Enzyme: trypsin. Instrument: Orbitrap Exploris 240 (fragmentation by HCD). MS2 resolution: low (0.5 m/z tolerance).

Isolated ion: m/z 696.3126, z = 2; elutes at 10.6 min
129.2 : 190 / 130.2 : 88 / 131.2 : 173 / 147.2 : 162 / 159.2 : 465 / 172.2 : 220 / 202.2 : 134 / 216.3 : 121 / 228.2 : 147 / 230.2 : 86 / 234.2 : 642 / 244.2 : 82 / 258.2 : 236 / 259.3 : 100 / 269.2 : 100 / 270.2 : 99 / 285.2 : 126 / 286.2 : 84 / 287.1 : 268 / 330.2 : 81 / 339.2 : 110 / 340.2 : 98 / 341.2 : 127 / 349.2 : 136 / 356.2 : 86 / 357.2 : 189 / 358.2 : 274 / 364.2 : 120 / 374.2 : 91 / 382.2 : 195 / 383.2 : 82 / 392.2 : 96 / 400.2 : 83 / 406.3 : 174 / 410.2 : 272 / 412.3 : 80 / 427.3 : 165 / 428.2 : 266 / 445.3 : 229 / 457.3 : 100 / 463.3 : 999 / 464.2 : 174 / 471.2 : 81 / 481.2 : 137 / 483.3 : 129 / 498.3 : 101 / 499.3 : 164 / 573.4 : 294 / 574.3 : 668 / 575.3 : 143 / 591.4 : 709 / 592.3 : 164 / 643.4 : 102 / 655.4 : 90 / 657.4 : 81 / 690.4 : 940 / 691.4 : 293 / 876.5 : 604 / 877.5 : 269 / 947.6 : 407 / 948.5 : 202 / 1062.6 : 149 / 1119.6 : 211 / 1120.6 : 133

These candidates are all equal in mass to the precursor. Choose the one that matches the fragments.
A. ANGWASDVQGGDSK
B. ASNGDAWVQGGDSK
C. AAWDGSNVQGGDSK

Select B (ASNGDAWVQGGDSK).

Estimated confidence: firm
Matched peaks:
m/z 129.2: y1-H2O
m/z 131.2: a2
m/z 147.2: y1
m/z 216.3: y2-H2O
m/z 234.2: y2
m/z 330.2: b4
m/z 349.2: y3
m/z 406.3: y4
m/z 427.3: b5-H2O
m/z 428.2: b5-NH3
m/z 445.3: b5
m/z 463.3: y5
m/z 464.2: y5 M+1
m/z 498.3: b6-H2O
m/z 499.3: b6-NH3
m/z 573.4: y6-H2O
m/z 574.3: y6-NH3
m/z 575.3: y6-NH3 M+1
m/z 591.4: y6
m/z 592.3: y6 M+1
m/z 690.4: y7
m/z 691.4: y7 M+1
m/z 876.5: y8
m/z 877.5: y8 M+1
m/z 947.6: y9
m/z 948.5: y9 M+1
m/z 1062.6: y10
m/z 1119.6: y11
m/z 1120.6: y11 M+1